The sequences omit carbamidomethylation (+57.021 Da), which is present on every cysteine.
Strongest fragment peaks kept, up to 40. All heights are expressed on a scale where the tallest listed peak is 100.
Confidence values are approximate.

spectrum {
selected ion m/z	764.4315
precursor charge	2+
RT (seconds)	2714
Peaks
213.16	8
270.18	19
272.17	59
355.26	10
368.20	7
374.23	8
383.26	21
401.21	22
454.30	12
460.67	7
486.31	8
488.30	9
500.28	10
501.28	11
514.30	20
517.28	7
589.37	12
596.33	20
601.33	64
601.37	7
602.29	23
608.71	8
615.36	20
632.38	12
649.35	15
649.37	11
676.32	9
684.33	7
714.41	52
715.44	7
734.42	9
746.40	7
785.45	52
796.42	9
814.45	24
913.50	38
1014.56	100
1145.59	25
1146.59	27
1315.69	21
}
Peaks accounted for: y2 = 272.17 | y3 = 401.21 | y4 = 500.28 | y5 = 601.33 | y6 = 714.41 | y7 = 785.45 | y8 = 913.50 | y9 = 1014.56 | y10 = 1145.59 | y12 = 1315.69 | b2 = 213.16 | b3 = 270.18 | b4 = 383.26 | b5 = 514.30 | b6 = 615.36 | b8 = 814.45 | y12-18^2+ = 649.35 | b8-18 = 796.42 | y10 M+1 = 1146.59
Putative peptide: IVGLMTQALTVEPR
Posterior probability: 99%
Not ruled out: n/a
Modified residues: none; Formula: C67H118N18O20S; Monoisotopic mass: 1526.8490 Da; Mass error: -0.4 ppm; Share of listed intensity explained: 74%; Backbone bonds with an ion: 11 of 13; Observed mass: 1526.848 Da; Order taken from the database: I1-V2, P13-R14

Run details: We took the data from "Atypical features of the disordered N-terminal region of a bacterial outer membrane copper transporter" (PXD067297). Source organism: Caulobacter vibrioides NA1000. Sample details: strain: NA1000; medium: PYE. The proteins were cleaved with trypsin. Acquisition was done on timsTOF Pro.